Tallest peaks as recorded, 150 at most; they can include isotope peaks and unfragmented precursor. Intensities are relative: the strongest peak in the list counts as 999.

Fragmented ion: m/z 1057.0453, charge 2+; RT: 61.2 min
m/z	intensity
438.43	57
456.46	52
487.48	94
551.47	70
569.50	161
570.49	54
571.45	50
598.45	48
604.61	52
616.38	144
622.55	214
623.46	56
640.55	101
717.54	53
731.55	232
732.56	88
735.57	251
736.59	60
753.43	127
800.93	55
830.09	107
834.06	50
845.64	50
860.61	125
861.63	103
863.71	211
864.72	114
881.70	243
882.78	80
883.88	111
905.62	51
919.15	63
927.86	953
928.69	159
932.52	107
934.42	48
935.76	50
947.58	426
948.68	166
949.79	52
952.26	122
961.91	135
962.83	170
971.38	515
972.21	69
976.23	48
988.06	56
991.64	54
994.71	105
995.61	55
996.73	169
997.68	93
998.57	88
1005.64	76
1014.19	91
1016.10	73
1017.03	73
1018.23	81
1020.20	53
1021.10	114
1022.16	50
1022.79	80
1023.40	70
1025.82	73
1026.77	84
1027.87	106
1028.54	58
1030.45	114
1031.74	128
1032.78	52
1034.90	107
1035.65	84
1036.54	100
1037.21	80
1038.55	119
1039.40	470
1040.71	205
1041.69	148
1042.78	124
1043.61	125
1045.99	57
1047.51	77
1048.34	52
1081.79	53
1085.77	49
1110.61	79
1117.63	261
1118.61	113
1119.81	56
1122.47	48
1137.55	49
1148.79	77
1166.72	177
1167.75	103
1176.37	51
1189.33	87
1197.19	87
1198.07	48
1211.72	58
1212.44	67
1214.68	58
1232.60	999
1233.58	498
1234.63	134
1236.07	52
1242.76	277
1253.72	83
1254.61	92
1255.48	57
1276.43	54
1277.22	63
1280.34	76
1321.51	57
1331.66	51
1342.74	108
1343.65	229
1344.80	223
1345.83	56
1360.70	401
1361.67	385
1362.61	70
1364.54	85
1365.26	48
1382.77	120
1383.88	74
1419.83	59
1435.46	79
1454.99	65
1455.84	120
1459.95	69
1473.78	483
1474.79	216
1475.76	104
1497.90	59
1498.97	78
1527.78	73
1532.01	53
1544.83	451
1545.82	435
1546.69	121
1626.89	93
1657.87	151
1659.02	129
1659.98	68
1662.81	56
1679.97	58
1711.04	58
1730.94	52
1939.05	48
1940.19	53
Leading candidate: TASPVIALQN[Deamidated]GLSEDEALQR 99%
Calculated monoisotopic mass: 2112.0699 Da
Share of listed intensity explained: 56%
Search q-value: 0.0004
Protein match: AN1-type zinc finger protein 2B (Zfand2b, Q91X58)
Species: Mus musculus
Measured neutral mass: 2112.076 Da
Assignments:
438.43 b5-18
456.46 b5
487.48 y4
551.47 b6-18
569.50 b6
570.49 b6 M+1
598.45 y5-18
616.38 y5
640.55 b7
731.55 y6
732.56 y6 M+1
735.57 b8-18
736.59 b8-18 M+1
753.43 b8
860.61 y7
881.70 b9
882.78 b9 M+1
927.86 y17^2
947.58 y8
948.68 y8 M+1
971.38 y18^2
996.73 b10
997.68 b10 M+1
1035.65 b11-18
1036.54 b11-17
1043.61 y9-17
1117.63 y10
1118.61 y10 M+1
1148.79 b12-18
1166.72 b12
1167.75 b12 M+1
1214.68 y11-18
1232.60 y11
1233.58 y11 M+1
1253.72 b13
1342.74 y12-18
1343.65 y12-17
1344.80 y12-17 M+1
1360.70 y12
1361.67 y12 M+1
1382.77 b14
1383.88 b14 M+1
1473.78 y13
1474.79 y13 M+1
1497.90 b15
1527.78 y14-17
1544.83 y14
1545.82 y14 M+1
1626.89 b16
1657.87 y15
1659.02 y15 M+1
1679.97 b17-18
1939.05 b19
1940.19 b19 M+1

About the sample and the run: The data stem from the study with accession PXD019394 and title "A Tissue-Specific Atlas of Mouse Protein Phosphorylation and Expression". The origin of the sample is Mus musculus. Conditions of this sample: run type: fraction series; material: brain; extract: whole proteome, in-gel tryptic digest; fraction: 10. The proteins had been digested by trypsin. MS2 spectra: CID, acquired on LTQ Orbitrap. Fragments were measured at unit resolution, so match them within 0.5 m/z.